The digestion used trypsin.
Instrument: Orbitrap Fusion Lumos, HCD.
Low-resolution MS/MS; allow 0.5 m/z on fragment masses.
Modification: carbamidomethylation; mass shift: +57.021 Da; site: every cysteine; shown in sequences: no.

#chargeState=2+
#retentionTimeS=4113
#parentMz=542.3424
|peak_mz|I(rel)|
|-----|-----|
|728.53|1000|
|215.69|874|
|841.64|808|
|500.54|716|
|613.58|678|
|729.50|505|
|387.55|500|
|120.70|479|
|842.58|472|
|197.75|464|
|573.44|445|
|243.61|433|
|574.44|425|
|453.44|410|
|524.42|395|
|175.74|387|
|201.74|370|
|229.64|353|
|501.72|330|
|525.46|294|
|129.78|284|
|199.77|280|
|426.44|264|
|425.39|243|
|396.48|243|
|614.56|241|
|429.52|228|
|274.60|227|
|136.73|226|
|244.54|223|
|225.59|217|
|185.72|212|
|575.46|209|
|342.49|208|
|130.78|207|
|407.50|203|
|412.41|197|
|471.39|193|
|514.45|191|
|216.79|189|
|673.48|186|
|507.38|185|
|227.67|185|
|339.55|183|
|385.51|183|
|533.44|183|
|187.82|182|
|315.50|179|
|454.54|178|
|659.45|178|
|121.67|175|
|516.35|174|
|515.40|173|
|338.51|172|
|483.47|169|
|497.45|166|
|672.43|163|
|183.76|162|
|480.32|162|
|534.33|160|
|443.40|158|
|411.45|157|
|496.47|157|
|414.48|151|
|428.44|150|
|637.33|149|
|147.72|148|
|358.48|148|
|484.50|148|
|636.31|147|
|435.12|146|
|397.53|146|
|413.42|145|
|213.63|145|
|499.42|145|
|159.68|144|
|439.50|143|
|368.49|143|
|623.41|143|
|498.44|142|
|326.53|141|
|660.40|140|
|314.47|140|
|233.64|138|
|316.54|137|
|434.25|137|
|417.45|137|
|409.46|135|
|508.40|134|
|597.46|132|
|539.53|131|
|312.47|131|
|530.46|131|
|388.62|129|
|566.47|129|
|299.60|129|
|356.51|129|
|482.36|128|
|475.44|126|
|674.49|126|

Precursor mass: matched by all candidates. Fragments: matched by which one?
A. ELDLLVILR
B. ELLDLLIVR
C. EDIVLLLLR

B, namely ELLDLLIVR. Matched b and y ion counts: 6 for A, 9 for B and 3 for C.

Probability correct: 99%
Fragment annotation: y3 (387.55), y4 (500.54), y5 (613.58), y6 (728.53), y7 (841.64), b4 (471.39), b5-H2O (566.47), prec-H2O++ (533.44), y3 13C (388.62), y5 13C (614.56), y6 13C (729.50), y7 13C (842.58)